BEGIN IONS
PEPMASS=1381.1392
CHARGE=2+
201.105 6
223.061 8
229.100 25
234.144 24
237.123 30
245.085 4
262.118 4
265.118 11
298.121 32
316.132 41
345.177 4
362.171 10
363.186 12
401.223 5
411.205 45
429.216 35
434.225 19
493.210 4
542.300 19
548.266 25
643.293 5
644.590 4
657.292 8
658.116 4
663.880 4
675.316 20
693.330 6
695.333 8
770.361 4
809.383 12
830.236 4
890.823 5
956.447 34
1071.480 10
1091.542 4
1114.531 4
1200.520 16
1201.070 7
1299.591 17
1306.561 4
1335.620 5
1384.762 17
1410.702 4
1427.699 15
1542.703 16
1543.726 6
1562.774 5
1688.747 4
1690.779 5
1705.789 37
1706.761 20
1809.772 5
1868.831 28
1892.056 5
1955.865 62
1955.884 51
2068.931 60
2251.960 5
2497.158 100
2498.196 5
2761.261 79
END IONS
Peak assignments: y2 +SK 234.144; y3 +E 363.186; y4 +A 434.225; y5 +N 548.266; y6 +F 695.333; y7 +N 809.383; y8 +F 956.447; y9 +D 1071.480; y10 +E 1200.520; y11 +V 1299.591; y12 +K 1427.699; y13 +D 1542.703; y14 +Y 1705.789; y15 +Y 1868.831; y16 +S 1955.865; y17 +I 2068.931; y18++ +I 1091.542; y21 +PMS 2497.158; b2 +TY 265.118; b3 +P 362.171; b4 +M 493.210; b6 +SI 693.330; b14 1690.779; y3-H2O 345.177; y14-NH3 1688.747; b6-H2O 675.316; b13-H2O 1543.726; a2 237.123; precursor 2761.261; internal PM-CO 201.105; internal PM 229.100; internal FN 262.118; internal PMS-H2O 298.121; internal PMS 316.132; internal PMSI 429.216; internal PMSII 542.300
First choice: TYPMSIISYYDKVEDFNFNAESK
Confidence: 0.99
Mods: none
Elemental formula: C126H181N27O41S
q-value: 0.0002
Precursor neutral mass: 2760.264 Da

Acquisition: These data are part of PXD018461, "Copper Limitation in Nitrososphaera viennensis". Source organism: Nitrososphaera viennensis EN76. Cleavage enzyme: trypsin. MS/MS acquired on Q Exactive Plus. Charge deconvolution was applied to those fragments whose charge was readable.